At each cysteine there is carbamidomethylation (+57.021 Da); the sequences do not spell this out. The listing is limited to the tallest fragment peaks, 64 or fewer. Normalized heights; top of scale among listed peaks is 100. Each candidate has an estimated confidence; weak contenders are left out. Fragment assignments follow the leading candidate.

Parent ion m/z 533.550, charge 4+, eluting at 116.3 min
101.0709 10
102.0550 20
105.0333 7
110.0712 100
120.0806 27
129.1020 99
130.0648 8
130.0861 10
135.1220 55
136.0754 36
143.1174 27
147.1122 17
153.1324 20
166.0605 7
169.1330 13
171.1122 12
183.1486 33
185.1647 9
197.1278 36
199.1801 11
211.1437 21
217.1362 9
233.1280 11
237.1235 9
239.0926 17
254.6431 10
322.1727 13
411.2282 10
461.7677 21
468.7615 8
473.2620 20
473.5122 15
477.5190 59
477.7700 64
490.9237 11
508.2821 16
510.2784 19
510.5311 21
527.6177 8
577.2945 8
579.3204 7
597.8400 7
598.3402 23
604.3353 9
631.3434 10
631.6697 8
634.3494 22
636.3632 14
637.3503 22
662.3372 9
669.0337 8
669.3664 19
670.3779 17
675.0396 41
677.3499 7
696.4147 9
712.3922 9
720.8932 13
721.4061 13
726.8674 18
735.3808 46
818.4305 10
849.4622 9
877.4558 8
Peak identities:
mz,ion
110.0712,imm(H)
129.1020,y1-H2O
477.7700,y16^4+ iso1
477.5190,y16^4+
735.3808,y12^2+
136.0754,imm(Y)
197.1278,a2
461.7677,b8^2+
726.8674,y12-NH3^2+
147.1122,y1
636.3632,y16^3+
322.1727,b3
101.0709,imm(Q)
130.0861,y1-NH3
Assignment: (-17.03)-QLPLVKPYLRSVQNHNNK
Match confidence: 90%
Modified residues: cyclisation to pyroglutamate on the N-terminus
Calculated monoisotopic mass: 2130.1698 Da
Bonds covered: 5 of 17
Precursor neutral mass: 2130.171 Da
Residues the ladder does not order: Q1-L2, L4-K6, P7-Y8, L9-N17

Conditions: Sample organism: Homo sapiens. Q-Exactive Plus LC-MS/MS proteomics of cell lysate; S1-S4 are fractions or sample sets, with 'Neg' and 'Pos' probably denoting set labels. Protease: trypsin. Fragmentation was carried out by HCD.